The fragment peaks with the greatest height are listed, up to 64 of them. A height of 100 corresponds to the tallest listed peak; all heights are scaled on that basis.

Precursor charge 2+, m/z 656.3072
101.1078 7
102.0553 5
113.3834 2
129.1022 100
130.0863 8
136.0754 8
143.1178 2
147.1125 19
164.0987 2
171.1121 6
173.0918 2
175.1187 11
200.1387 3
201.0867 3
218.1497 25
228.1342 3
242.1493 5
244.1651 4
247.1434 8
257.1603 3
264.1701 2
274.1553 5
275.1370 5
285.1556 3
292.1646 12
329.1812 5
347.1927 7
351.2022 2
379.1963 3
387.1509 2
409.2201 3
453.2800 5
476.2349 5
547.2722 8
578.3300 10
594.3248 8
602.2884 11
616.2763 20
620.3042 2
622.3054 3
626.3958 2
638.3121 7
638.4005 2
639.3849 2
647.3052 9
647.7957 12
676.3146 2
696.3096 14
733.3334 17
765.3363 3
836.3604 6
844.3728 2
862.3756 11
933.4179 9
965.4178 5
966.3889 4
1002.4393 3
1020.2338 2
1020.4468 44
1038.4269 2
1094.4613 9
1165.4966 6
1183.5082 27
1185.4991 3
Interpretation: KYSAEGEAEEAK - almost certain, 99%
Mods: none; Precursor error: +0.6 ppm; Share of listed intensity explained: 72%; Observed mass: 1310.600 Da; Peptide ends: one end was not made by the enzyme; Order taken from the database: none
Assigned peaks:
y(1)-18	129.1022
y(10)	1020.4468
y(11)	1183.5082
y(2)	218.1497
y(1)	147.1125
y(7)	733.3334
b(2)	292.1646
precursor-17^2	647.7957
y(8)	862.3756
precursor-18^2	647.3052
y(9)	933.4179
b(10)	1094.4613
imm. Y	136.0754
y(1)-17	130.0863
y(5)	547.2722
a(1)	101.1078
y(3)	347.1927
b(11)	1165.4966
b(2)-17	275.1370
y(3)-18	329.1812
b(2)-18	274.1553
b(9)	965.4178
y(4)	476.2349
imm. E	102.0553
int. AE	201.0867
b(3)	379.1963
y(10)-18	1002.4393
y(2)-18	200.1387
b(7)	765.3363
y(6)	676.3146
int. AEGE	387.1509
int. AE-28	173.0918
a(3)	351.2022
a(2)	264.1701
y(8)-18	844.3728

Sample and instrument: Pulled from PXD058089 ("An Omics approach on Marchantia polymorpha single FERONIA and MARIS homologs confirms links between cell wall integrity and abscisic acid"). The material is from Marchantia polymorpha. Sample conditions: run type: fraction series; material: thallus with rhizoids; pooled conditions: Tak-1, Tak-2, Mpfer-1, Mpmri-1; extract: strong cation exchange fractionation; fraction: SCX fraction 7. The digestion used trypsin. Note that the data were acquired on Q Exactive Plus with HCD fragmentation.